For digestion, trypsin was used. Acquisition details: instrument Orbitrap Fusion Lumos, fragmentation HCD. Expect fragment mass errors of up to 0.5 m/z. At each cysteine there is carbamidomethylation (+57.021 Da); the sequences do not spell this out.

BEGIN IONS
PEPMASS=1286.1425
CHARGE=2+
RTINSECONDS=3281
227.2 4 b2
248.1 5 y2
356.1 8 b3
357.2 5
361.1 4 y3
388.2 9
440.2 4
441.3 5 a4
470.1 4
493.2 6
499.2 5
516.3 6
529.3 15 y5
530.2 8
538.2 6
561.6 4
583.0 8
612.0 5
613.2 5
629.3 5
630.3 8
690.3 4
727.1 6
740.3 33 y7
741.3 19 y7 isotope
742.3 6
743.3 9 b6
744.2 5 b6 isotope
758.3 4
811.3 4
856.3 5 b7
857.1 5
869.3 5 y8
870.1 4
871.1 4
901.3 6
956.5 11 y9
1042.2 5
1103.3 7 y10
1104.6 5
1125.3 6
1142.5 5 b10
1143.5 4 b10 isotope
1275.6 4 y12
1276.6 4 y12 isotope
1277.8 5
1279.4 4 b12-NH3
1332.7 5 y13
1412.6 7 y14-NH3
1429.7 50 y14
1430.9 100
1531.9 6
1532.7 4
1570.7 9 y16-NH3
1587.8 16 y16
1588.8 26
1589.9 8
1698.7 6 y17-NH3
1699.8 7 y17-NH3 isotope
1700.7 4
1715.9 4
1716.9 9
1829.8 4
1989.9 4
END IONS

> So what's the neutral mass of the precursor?
2570.270 Da = 2 × (m/z − 1.00728).

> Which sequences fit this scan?
LLELNCLQGTPGGDFSEPNPALTK (0.99)

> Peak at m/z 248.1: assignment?
It is y2 at m/z 248.1: the last 2 residues (TK), charge 1+.